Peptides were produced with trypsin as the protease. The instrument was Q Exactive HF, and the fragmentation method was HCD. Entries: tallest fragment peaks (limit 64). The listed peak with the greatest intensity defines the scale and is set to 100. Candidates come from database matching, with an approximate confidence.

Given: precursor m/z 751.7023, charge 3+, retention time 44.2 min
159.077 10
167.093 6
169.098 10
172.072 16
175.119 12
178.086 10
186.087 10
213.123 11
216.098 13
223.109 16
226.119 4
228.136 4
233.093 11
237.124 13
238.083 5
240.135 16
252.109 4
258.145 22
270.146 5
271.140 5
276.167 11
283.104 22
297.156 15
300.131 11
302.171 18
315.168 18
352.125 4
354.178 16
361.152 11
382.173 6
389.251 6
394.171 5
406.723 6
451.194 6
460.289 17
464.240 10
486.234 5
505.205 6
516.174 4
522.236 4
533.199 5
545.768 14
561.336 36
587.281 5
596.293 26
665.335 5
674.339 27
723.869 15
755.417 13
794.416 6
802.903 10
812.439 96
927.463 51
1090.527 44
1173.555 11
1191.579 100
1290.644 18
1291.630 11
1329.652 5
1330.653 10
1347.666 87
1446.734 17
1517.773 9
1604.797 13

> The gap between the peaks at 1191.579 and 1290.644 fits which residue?
Gap 99.065: valine (V), residue mass 99.068.

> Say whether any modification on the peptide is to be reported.
Yes, list carbamidomethylation on H16.

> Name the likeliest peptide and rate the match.
YSQGNVSAVGVTYDGH[+57.0215]TALTR
Reliability: fairly high
Alternative assignments: none found

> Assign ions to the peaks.
159.077 -> internal SA | 172.072 -> internal GN | 175.119 -> y1 | 186.087 -> internal QG | 216.098 -> internal SQ | 223.109 -> a2 | 228.136 -> internal AVG | 233.093 -> b2-H2O | 240.135 -> internal VSA-H2O | 252.109 -> internal GH[+57.0215] | 258.145 -> internal VSA | 271.140 -> internal GNV | 276.167 -> y2 | 300.131 -> internal QGN | 315.168 -> internal SAVG | 361.152 -> b3-H2O | 389.251 -> y3 | 406.723 -> y7^2 | 460.289 -> y4 | 464.240 -> y8^2 | 533.199 -> b5-NH3 | 545.768 -> y9^2 | 561.336 -> y5 | 587.281 -> y10-H2O^2 | 596.293 -> y10^2 | 665.335 -> y12-H2O^2 | 674.339 -> y12^2 | 723.869 -> y13^2 | 755.417 -> y6 | 802.903 -> y15^2 | 812.439 -> y7 | 927.463 -> y8 | 1090.527 -> y9 | 1173.555 -> y10-H2O | 1191.579 -> y10 | 1290.644 -> y11 | 1329.652 -> y12-H2O | 1347.666 -> y12 | 1446.734 -> y13 | 1517.773 -> y14 | 1604.797 -> y15

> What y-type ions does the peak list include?
y1, y2, y3, y4, y5, y6, y7, y8, y9, y10, y11, y12, y13, y14 and y15.